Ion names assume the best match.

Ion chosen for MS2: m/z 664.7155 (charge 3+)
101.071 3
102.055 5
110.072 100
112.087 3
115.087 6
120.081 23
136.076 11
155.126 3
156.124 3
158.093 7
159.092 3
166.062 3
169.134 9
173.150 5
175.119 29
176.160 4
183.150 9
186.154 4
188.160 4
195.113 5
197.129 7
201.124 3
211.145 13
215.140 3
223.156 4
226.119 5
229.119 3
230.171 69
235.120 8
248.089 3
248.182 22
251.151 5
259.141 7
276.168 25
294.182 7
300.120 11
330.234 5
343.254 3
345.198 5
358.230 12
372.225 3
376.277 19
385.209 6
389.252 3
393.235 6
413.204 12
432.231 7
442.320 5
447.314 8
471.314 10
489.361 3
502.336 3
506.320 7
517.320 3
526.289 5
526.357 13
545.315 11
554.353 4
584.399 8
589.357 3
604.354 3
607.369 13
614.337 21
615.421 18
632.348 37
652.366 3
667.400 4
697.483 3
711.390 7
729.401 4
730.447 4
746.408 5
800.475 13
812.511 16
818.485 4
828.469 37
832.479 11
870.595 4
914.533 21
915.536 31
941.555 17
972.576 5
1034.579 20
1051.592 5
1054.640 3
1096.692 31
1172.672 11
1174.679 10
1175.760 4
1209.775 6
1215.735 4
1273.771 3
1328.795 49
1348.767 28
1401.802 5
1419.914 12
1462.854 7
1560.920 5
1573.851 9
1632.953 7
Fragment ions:
175.119  y1
276.168  y2
389.252  y3
502.336  y4
615.421  y5
730.447  y6
914.533  y8
1051.592  y9
1560.920  y14
345.198  b1
432.231  b2
545.315  b3
632.348  b4
729.401  b5
828.469  b6
941.555  b7
158.093  y1-NH3
259.141  y2-NH3
372.225  y3-NH3
614.337  b4-H2O
711.390  b5-H2O
517.320  a3
604.354  a4
800.475  a6
300.120  PSD internal
385.209  SLSP internal
413.204  PSDL internal
526.289  PSDLI internal
110.072  immonium H
112.087  immonium R-NH3
230.171  whole tag
Interpretation: [TMT6plex]-DSLSPVLHPSDLILTR 99%
Chemical formula: C86[13C]4H151N22[15N]O27; Calculated mass: 1991.1254 Da; Backbone bonds with an ion: 14 of 15; Protein: GPN-loop GTPase 1 (GPN1, Q9HCN4); Protein's organism: Homo sapiens; Order not fixed by the main ion series: P9-S10

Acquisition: Sample: Homo sapiens. Conditions of this sample: strain: iPSC line with NKX2-1 GFP and SFTPC tdTomato reporters; material: iPSC-derived alveolar epithelial type 2 cells; genotype: doxycycline-inducible KRAS G12D in AAVS1; extract: whole proteome; tmt mix: doxycycline vs vehicle. Digestion was done with trypsin. The peptides were measured on Q Exactive HF-X. Peaks come from MaxQuant's processed lists, in which most multiply charged fragments are given as 1+.